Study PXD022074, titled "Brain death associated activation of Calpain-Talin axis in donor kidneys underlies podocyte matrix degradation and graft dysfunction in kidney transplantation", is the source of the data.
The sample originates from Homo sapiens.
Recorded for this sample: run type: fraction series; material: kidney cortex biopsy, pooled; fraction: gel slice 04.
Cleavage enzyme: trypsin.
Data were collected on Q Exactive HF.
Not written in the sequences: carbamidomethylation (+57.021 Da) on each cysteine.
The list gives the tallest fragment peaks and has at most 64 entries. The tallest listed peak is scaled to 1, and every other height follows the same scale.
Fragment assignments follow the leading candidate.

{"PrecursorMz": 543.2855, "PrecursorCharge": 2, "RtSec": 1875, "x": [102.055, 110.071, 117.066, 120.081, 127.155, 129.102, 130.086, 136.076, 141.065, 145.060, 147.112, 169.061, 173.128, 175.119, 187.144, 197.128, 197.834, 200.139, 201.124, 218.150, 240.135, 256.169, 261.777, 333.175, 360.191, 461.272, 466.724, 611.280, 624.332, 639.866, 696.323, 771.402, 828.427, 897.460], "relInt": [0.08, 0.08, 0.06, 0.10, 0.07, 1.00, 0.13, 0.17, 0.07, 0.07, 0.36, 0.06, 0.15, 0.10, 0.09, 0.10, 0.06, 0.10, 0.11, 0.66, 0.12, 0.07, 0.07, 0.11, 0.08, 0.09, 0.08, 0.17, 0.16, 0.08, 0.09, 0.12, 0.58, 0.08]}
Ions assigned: 147.112 -> y1 +K, 218.150 -> y2 +A, 333.175 -> y3 +D, 461.272 -> y4 +K, 624.332 -> y5 +Y, 771.402 -> y6 +F, 828.427 -> y7 +G, 145.060 -> b2 +GS, 129.102 -> y1-H2O, 130.086 -> y1-NH3, 200.139 -> y2-H2O, 201.124 -> y2-NH3, 240.135 -> b3-H2O, 117.066 -> a2, 120.081 -> F immonium, 136.076 -> Y immonium
Interpretation: GSLGFYKDAK (confidence 0.99)
Modifications: none | Calculated mass: 1084.5553 Da | Protein match: Spectrin beta chain, non-erythrocytic 2 (SPTBN2, O15020) | Position in protein: 2253-2262 | Species: Homo sapiens | Measured neutral mass: 1084.556 Da | Stretches of unproven order: G1-S2